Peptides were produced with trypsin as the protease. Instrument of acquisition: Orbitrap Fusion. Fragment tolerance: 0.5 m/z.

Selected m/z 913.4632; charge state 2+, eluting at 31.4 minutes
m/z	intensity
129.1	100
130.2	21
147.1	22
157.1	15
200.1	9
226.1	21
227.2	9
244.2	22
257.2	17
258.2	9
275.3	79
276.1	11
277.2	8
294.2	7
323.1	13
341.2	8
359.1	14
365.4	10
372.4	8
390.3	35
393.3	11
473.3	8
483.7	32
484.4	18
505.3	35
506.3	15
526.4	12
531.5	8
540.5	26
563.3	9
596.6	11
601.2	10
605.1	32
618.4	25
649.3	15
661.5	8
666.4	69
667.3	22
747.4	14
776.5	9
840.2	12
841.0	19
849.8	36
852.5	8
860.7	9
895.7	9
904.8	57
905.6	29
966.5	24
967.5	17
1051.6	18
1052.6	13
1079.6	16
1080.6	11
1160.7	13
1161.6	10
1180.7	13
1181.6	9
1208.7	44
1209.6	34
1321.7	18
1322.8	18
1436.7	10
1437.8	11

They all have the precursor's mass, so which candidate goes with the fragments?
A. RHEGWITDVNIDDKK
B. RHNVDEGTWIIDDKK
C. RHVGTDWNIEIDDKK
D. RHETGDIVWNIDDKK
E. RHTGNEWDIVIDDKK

The answer is C, RHVGTDWNIEIDDKK.

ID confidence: almost certain, 99%
Peak identities:
147.1 → y1 +K
275.3 → y2 +K
390.3 → y3 +D
505.3 → y4 +D
618.4 → y5 +I
747.4 → y6 +E
860.7 → y7 +I
1160.7 → y9 +WN
294.2 → b2 +RH
393.3 → b3 +V
666.4 → b6 +GTD
852.5 → b7 +W
966.5 → b8 +N
483.7 → b8^2
1079.6 → b9 +I
540.5 → b9^2
1208.7 → b10 +E
605.1 → b10^2
1321.7 → b11 +I
661.5 → b11^2
1436.7 → b12 +D
776.5 → b13^2 +D
257.2 → y2-H2O
372.4 → y3-H2O
649.3 → b6-NH3
531.5 → b9-H2O^2
129.1 → a1
365.4 → a3
1051.6 → a9
1180.7 → a10
904.8 → parent-H2O^2
506.3 → y4+i
667.3 → b6+i
967.5 → b8+i
1080.6 → b9+i
1161.6 → y9+i
1209.6 → b10+i
1322.8 → b11+i